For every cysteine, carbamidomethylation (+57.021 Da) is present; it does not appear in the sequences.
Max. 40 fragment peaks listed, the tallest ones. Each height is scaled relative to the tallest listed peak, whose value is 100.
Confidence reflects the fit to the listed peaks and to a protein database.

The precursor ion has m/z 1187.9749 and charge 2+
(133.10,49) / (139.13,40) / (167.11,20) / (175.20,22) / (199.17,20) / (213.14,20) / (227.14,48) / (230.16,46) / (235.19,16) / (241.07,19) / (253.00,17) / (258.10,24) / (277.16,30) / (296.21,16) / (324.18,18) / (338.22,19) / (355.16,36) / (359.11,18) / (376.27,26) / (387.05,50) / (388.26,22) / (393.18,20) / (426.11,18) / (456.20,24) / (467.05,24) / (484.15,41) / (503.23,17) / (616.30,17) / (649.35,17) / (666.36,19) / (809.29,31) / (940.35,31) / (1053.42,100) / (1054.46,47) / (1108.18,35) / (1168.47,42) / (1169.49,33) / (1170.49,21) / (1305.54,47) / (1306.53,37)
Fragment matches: 133.10 is a1, 175.20 is y1, 230.16 is a2, 241.07 is b2-NH3, 258.10 is b2, 355.16 is b3, 456.20 is a4, 484.15 is b4, 503.23 is y3-H2O, 616.30 is a5, 649.35 is y4, 809.29 is y5, 940.35 is y6, 1053.42 is y7, 1054.46 is y7+i, 1108.18 is y17²⁺, 1168.47 is y8, 1169.49 is y8+i, 1305.54 is y9, 1306.53 is y9+i
Proposed sequence: CPPECPESLHDLMCQCWR
Estimated probability: 99%
Other candidates: none
PTMs: only the fixed ones; Elemental formula: C97H147N29O31S5; Calculated monoisotopic mass: 2373.9421 Da; Mass error: -2.9 ppm; Explained intensity: 60%; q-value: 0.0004; Protein match: Proto-oncogene tyrosine-protein kinase Src (SRC, P12931); Position in protein: 486-503; Organism: Homo sapiens; Precursor neutral mass: 2373.935 Da; Peptide ends: one end was not made by the enzyme; Order not fixed by the main ion series: C5-L9, Q15-W17

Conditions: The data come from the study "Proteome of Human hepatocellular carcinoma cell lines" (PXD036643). Sample from Homo sapiens. Sample details: run type: fraction series; strain: HCCLM3; material: cultured cells; health: hepatocellular carcinoma; medium: DMEM with 10% fetal bovine serum; extract: whole-cell lysate tryptic peptides, high-pH reversed-phase fractionated; fraction: 4. The digestion used trypsin. These are HCD spectra acquired on Q Exactive HF. Fragments were measured at unit resolution, so match them within 0.5 m/z.